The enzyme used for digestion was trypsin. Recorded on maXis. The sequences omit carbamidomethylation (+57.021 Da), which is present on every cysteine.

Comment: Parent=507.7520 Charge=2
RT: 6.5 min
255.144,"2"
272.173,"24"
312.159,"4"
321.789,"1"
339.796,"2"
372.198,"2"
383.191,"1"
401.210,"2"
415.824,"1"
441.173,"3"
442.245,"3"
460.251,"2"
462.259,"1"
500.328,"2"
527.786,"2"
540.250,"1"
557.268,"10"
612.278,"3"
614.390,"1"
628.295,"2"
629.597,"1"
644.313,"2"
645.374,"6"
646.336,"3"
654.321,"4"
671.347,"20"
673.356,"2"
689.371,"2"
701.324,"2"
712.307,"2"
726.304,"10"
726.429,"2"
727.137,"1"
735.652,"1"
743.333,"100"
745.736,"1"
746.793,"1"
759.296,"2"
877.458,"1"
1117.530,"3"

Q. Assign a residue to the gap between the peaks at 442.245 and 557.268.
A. Observed difference: 115.023. Matching residue: aspartate (D). Residue mass: 115.027.

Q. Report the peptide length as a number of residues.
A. It contains 9 residues.

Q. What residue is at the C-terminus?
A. The residue is arginine (R).

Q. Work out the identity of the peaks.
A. b7+ (743.333), y2+ (272.173), b7-NH3+ (726.304), b5+ (557.268), b4+ (442.245), b6+ (628.295), y2-NH3+ (255.144), b5-NH3+ (540.250)

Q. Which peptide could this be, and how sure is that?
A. RVDADADPR
Confidence: very high
Not ruled out: nothing close

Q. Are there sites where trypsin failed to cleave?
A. The missed-cleavage count is 1, with no cut after R1.

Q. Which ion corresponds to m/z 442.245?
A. m/z: 442.245 | Ion: b4+ | Description: the first 4 residues (RVDA), charge 1+

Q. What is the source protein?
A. Monocyte differentiation antigen CD14 (CD14, P08571), residues 72 to 80.